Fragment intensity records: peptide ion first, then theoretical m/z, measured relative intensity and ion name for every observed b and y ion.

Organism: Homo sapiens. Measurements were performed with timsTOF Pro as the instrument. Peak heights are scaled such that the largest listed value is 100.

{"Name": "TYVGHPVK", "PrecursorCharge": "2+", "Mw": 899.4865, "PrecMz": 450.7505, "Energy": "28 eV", "peaks": [[265.118, 29, "b2"], [343.234, 30, "y3"], [480.293, 12, "y4"], [537.314, 11, "y5"], [636.383, 100, "y6"], [754.388, 9, "b7"], [799.446, 12, "y7"]]}

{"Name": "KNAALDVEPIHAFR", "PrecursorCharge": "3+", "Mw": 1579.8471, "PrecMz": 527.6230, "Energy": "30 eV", "peaks": [[265.645, 100, "y4^2"], [322.187, 75, "y2"], [370.714, 74, "y6^2"], [385.219, 37, "b4"], [393.224, 48, "y3"], [498.303, 36, "b5"], [530.283, 48, "y4"], [542.283, 52, "y9^2"], [613.330, 41, "b6"], [643.367, 27, "y5"], [712.399, 48, "b7"], [740.420, 75, "y6"], [841.441, 19, "b8"], [869.463, 57, "y7"], [968.531, 35, "y8"], [1051.578, 14, "b10"], [1083.558, 38, "y9"], [1196.642, 39, "y10"], [1267.679, 20, "y11"]]}

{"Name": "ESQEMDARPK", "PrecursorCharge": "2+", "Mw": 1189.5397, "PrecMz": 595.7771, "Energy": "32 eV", "peaks": [[244.166, 40, "y2"], [400.267, 64, "y3"], [471.304, 95, "y4"], [474.183, 100, "b4"], [586.331, 57, "y5"], [717.371, 87, "y6"], [720.250, 38, "b6"], [846.414, 42, "y7"], [947.389, 55, "b8"], [974.472, 45, "y8"]]}

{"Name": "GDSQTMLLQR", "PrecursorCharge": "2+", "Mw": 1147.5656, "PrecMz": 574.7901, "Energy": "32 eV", "peaks": [[303.178, 76, "y2"], [416.262, 60, "y3"], [489.194, 52, "b5"], [529.346, 40, "y4"], [660.386, 81, "y5"], [761.434, 77, "y6"], [846.403, 8, "b8"], [889.492, 100, "y7"], [974.461, 40, "b9"], [976.524, 66, "y8"]]}

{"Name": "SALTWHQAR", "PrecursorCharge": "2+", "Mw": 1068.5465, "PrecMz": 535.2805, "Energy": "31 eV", "peaks": [[246.156, 72, "y2"], [374.215, 40, "y3"], [511.274, 96, "y4"], [696.346, 55, "b6"], [697.353, 100, "y5"], [798.401, 97, "y6"], [824.405, 43, "b7"], [895.442, 36, "b8"], [911.485, 67, "y7"]]}

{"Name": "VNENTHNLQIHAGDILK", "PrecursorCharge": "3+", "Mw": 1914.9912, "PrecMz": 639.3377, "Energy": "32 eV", "peaks": [[260.197, 67, "y2"], [545.329, 62, "y5"], [558.252, 32, "b5"], [582.294, 33, "b10^2"], [611.351, 22, "y11^2"], [616.366, 21, "y6"], [679.881, 100, "y12^2"], [753.425, 45, "y7"], [772.366, 77, "b14^2"], [809.354, 32, "b7"], [851.947, 19, "y15^2"], [866.509, 74, "y8"], [908.969, 66, "y16^2"], [994.568, 26, "y9"], [1050.496, 6, "b9"], [1163.580, 94, "b10"]]}

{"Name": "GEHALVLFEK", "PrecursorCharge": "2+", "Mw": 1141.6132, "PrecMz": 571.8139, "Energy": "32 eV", "peaks": [[324.130, 34, "b3"], [395.167, 74, "b4"], [423.224, 90, "y3"], [508.251, 100, "b5"], [536.308, 60, "y4"], [607.320, 69, "b6"], [635.376, 73, "y5"], [720.404, 35, "b7"], [748.460, 82, "y6"], [819.497, 83, "y7"], [867.472, 79, "b8"]]}

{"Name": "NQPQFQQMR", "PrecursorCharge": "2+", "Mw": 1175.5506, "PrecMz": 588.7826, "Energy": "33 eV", "peaks": [[243.109, 18, "b2"], [434.218, 14, "y3"], [468.220, 26, "b4"], [562.277, 21, "y4"], [709.345, 68, "y5"], [837.404, 15, "y6"], [934.456, 100, "y7"]]}

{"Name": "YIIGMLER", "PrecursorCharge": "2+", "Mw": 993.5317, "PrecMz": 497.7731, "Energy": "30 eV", "peaks": [[417.246, 61, "y3"], [548.286, 34, "y4"], [605.308, 100, "y5"], [718.392, 77, "y6"], [831.476, 35, "y7"]]}

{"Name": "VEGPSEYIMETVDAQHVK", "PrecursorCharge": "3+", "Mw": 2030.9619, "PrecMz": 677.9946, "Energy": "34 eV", "peaks": [[229.118, 50, "b2"], [349.185, 89, "y6^2"], [579.285, 63, "y10^2"], [582.336, 31, "y5"], [599.267, 49, "b6"], [697.363, 50, "y6"], [762.330, 57, "b7"], [781.880, 71, "y13^2"], [796.431, 100, "y7"], [875.415, 36, "b8"], [893.901, 38, "b16^2"], [897.479, 10, "y8"], [902.433, 45, "y16^2"], [1006.455, 34, "b9"], [1026.521, 40, "y9"], [1157.562, 33, "y10"], [1270.646, 27, "y11"], [1433.709, 43, "y12"]]}

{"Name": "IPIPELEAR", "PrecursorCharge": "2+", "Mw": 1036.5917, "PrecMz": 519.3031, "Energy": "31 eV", "peaks": [[246.156, 14, "y2"], [488.283, 16, "y4"], [617.325, 17, "y5"], [714.378, 100, "y6"], [792.450, 8, "b7"], [827.462, 14, "y7"], [924.515, 17, "y8"]]}

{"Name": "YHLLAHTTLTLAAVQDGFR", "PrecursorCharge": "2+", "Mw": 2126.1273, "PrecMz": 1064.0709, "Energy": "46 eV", "peaks": [[414.214, 100, "b3"], [598.335, 24, "b5"], [735.394, 85, "b6"], [836.441, 49, "b7"], [863.437, 81, "y8"], [976.521, 71, "y9"], [1077.569, 73, "y10"]]}